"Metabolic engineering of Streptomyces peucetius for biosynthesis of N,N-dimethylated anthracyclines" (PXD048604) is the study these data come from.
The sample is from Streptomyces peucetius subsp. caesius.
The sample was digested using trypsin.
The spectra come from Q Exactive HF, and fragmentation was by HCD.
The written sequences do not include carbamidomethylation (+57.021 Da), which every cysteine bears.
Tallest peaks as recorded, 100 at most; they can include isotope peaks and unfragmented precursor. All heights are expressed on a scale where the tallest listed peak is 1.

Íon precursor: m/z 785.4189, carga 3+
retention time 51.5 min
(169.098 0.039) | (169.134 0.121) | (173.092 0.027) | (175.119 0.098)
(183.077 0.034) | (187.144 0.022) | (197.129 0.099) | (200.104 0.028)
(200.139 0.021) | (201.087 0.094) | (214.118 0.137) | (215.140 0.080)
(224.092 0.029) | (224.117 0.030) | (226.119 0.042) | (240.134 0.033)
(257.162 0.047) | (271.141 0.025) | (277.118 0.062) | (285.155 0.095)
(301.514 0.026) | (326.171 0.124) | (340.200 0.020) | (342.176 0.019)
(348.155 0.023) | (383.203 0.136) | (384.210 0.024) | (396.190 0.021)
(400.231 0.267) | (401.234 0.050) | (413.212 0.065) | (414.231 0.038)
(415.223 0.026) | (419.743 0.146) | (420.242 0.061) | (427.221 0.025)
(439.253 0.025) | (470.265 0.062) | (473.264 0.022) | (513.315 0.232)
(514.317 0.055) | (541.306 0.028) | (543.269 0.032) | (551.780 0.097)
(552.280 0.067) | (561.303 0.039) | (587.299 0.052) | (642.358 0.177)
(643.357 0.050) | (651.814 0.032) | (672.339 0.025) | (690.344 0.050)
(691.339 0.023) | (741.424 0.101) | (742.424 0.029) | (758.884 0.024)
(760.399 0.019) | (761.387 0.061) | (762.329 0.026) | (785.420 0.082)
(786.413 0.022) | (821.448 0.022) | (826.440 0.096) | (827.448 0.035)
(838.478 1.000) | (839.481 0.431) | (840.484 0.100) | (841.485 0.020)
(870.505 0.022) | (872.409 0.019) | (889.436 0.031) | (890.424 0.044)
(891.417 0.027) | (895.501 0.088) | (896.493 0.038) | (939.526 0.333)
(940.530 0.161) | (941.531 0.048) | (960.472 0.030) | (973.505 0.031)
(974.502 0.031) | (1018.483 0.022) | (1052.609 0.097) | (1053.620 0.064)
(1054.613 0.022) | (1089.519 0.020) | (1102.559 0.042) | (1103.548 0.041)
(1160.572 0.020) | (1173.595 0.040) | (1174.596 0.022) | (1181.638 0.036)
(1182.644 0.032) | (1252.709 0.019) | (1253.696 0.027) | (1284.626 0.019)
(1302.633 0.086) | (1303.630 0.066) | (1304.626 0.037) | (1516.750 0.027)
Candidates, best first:
- AAAAQKN(deam)GLFEAEITPVEIPQR 0.70
- AAAAQKN(deam)GIFEAEITPVEIPQR 0.30
Neutral mass: 2353.235 Da
Peak identities (first sequence): 169.134 = int. PV-CO, 173.092 = int. EA-CO, 175.119 = y1, 183.077 = int. EA-H2O, 187.144 = int. IT-CO, 197.129 = int. PV, 200.104 = int. AQ, 201.087 = int. EA, 214.118 = b3, 215.140 = int. IT, 226.119 = int. PQ, 257.162 = y4 2+, 271.141 = int. AAQ, 277.118 = int. FE, 285.155 = b4, 326.171 = int. PVE, 342.176 = int. AAAQ, 348.155 = int. FEA, 383.203 = y3-NH3, 384.210 = y3-NH3 isotope, 396.190 = b5-NH3, 400.231 = y3, 401.234 = y3 isotope, 413.212 = b5, 419.743 = y7 2+, 420.242 = y7 2+ isotope, 427.221 = int. TPVE, 439.253 = int. PVEI, 470.265 = y8 2+, 513.315 = y4, 514.317 = y4 isotope, 541.306 = b6, 543.269 = b11-NH3 2+, 551.780 = b11 2+, 552.280 = b11 2+ isotope, 587.299 = b12 2+, 642.358 = y5, 643.357 = y5 isotope, 651.814 = b13 2+, 741.424 = y6, 742.424 = y6 isotope, 758.884 = b15 2+, 785.420 = precursor 3+, 821.448 = y14 2+, 826.440 = b9, 827.448 = b9 isotope, 838.478 = y7, 839.481 = y7 isotope, 840.484 = y7 2nd isotope, 841.485 = y7 3rd isotope, 939.526 = y8, 940.530 = y8 isotope, 941.531 = y8 2nd isotope, 973.505 = b10, 974.502 = b10 isotope, 1052.609 = y9, 1053.620 = y9 isotope, 1102.559 = b11, 1173.595 = b12, 1174.596 = b12 isotope, 1181.638 = y10, 1182.644 = y10 isotope, 1252.709 = y11, 1284.626 = b13-H2O, 1302.633 = b13, 1303.630 = b13 isotope, 1304.626 = b13 2nd isotope, 1516.750 = b15